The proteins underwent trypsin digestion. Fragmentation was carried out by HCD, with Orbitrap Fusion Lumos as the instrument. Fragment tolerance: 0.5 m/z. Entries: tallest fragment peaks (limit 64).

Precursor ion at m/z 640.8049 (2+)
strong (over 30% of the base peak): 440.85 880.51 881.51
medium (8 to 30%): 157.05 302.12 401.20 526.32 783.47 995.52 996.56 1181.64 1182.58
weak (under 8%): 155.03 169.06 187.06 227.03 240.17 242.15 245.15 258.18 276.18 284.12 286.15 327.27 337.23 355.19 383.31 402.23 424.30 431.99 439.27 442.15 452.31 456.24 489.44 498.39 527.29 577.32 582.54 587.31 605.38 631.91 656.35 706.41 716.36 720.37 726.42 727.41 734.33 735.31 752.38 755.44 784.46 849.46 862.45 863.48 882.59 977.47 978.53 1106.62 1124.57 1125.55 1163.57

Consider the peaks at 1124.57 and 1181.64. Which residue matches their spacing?
The residue matching the gap of 57.07 is glycine (G), residue mass 57.02.

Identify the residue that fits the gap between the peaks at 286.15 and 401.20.
The spacing comes out at 115.05. That corresponds to aspartate (D), residue mass 115.03.

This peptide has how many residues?
It has 12 residues.

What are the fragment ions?
276.18: y(2) +EK, 439.27: y(3) +Y, 526.32: y(4) +S, 726.42: y(6) +SI, 783.47: y(7) +G, 880.51: y(8) +P, 440.85: y(8)^2+, 995.52: y(9) +D, 1124.57: y(10) +E, 1181.64: y(11) +G, 157.05: b(2) +VG, 286.15: b(3) +E, 401.20: b(4) +D, 755.44: b(8), 862.45: y(8)-H2O, 1163.57: y(11)-H2O, 631.91: precursor-H2O^2+, 402.23: b(4) M+1, 784.46: y(7) M+1, 881.51: y(8) M+1, 996.56: y(9) M+1, 1125.55: y(10) M+1, 1182.58: y(11) M+1

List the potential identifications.
VGEDPGSISYEK
Probability correct: 99%

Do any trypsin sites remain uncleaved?
No missed sites.

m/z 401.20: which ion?
m/z 401.20 is due to b(4), that is, the first 4 residues (VGED), charge 1+.

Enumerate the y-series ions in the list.
y2, y3, y4, y6, y7, y8, y9, y10 and y11.

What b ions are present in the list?
b2, b3, b4 and b8.